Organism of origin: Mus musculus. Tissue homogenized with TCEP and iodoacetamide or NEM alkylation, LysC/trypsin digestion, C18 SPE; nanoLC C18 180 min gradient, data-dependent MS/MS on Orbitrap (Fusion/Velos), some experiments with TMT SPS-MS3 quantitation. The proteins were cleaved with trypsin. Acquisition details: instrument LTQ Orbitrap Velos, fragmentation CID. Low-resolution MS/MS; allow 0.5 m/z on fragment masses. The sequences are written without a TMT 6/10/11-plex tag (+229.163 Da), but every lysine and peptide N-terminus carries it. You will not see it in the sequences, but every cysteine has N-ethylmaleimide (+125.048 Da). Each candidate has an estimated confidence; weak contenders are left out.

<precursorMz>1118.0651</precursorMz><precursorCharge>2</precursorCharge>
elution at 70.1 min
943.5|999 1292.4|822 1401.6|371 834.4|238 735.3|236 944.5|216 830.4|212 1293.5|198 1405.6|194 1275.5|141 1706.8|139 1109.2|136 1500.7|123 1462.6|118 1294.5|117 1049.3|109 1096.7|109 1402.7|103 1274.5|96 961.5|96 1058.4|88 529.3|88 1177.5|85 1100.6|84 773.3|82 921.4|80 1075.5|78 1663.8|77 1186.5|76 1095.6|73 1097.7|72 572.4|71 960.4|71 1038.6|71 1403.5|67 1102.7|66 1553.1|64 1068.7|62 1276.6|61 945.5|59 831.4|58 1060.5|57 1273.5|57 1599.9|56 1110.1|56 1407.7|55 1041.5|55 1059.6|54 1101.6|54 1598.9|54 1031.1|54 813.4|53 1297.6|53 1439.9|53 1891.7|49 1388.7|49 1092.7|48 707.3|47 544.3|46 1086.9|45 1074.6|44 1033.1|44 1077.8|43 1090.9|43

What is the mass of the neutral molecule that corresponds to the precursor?
The calculation (m/z − 1.00728) × 2 returns 2234.116 Da.

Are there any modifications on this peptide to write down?
No reportable modification.

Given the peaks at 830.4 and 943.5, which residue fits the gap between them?
The gap is 113.1, which matches leucine or isoleucine (L/I), residue mass 113.1.

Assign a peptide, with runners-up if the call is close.
NCYVSQQDLGPFPSGIR (prob. 99%)

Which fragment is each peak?
y5+	529.3
a2+	544.3
a3+	707.3
b3+	735.3
y7+	773.3
y8-NH3+	813.4
y8+	830.4
y8+ iso1	831.4
b4+	834.4
b5+	921.4
y9+	943.5
y9+ iso1	944.5
y10-NH3+	1041.5
b6+	1049.3
y10+	1058.4
y10+ iso1	1059.6
precursor-H2O++	1109.2
b7+	1177.5
y11+	1186.5
b8-H2O+	1274.5
b8-NH3+	1275.5
b8-NH3+ iso1	1276.6
b8+	1292.4
b8+ iso1	1293.5
y12-NH3+	1297.6
b9-NH3+	1388.7
y13+	1401.6
y13+ iso1	1402.7
b9+	1405.6
b10+	1462.6
y14+	1500.7
y15+	1663.8
b12+	1706.8
y16+	1891.7

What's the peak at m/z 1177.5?
The identity of the m/z 1177.5 peak is b7+: the first 7 residues (NCYVSQQ), charge 1+.

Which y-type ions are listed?
y5, y7, y8, y9, y10, y11, y13, y14, y15 and y16.

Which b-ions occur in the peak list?
b3, b4, b5, b6, b7, b8, b9, b10 and b12.

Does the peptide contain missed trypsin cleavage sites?
Missed cleavages: none.